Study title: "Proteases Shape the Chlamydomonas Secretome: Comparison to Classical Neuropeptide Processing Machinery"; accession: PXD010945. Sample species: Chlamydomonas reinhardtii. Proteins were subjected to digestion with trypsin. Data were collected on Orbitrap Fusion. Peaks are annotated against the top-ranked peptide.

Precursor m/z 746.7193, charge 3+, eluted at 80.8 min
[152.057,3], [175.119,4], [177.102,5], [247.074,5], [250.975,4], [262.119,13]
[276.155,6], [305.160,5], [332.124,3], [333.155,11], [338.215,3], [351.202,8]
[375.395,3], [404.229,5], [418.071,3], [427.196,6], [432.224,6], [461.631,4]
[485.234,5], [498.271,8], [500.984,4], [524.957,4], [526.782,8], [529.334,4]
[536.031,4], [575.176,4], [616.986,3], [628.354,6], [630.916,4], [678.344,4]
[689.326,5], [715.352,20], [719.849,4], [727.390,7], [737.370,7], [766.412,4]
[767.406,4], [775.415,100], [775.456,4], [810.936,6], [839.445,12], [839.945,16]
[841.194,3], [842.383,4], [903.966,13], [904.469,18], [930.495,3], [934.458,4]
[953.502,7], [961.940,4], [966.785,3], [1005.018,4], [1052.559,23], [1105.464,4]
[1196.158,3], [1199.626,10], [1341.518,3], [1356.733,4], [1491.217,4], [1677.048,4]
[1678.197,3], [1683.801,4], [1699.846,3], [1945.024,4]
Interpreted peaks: 775.42 [y17++] | 1052.56 [y12] | 904.47 [y20++ iso1] | 839.95 [y19++ iso1] | 262.12 [b3] | 903.97 [y20++] | 839.45 [y19++] | 333.16 [b4] | 1199.63 [y13] | 498.27 [int PPGVF] | 526.78 [y12++] | 351.20 [int PPGV] | 953.50 [y21++] | 628.35 [y6] | 810.94 [y18++] | 432.22 [b5] | 305.16 [a4] | 404.23 [a5] | 177.10 [a2] | 689.33 [b8] | 175.12 [y1]
Call: GFGAVEGAPPGVFPGAAAGPGGNKR, strong, 90%
Chemical formula: C100H152N30O29
Theoretical neutral mass: 2237.1341 Da
Share of listed intensity explained: 61%
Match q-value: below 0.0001
Residues whose order the peaks leave open: G1-G3, P9-V12, P14-G19, P20-K24